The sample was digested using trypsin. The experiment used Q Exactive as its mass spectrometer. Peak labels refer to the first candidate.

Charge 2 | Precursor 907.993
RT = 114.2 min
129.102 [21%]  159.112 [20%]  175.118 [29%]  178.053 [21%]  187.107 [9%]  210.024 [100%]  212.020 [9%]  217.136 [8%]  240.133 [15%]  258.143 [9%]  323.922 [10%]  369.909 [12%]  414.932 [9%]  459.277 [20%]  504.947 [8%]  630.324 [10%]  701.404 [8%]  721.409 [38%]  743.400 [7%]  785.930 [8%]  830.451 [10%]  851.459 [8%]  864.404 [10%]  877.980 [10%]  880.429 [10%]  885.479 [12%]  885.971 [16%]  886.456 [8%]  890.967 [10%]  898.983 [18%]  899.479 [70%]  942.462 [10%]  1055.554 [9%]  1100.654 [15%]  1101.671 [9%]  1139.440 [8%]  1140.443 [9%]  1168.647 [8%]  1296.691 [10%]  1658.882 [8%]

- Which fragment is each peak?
  899.479 [p-NH3++], 721.409 [y11++], 175.118 [y1], 459.277 [y3], 898.983 [p-H2O++], 240.133 [EK-H2O internal], 630.324 [b5], 830.451 [y6], 1296.691 [y10-NH3], 942.462 [y7-NH3], 258.143 [EK internal], 1055.554 [y8-NH3], 785.930 [y12++], 701.404 [y5], 851.459 [y13++], 217.136 [a2]

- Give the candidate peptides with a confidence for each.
    IMEKQLLEELERQR - almost certain, 99%

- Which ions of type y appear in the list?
  y1, y3, y5, y6, y11, y12 and y13.

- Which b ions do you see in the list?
  b5.

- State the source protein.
  Arginine and glutamate-rich protein 1 (ARGLU1, Q9NWB6, Homo sapiens), residues 167 to 180 (not unique: other genes encoding it, 1).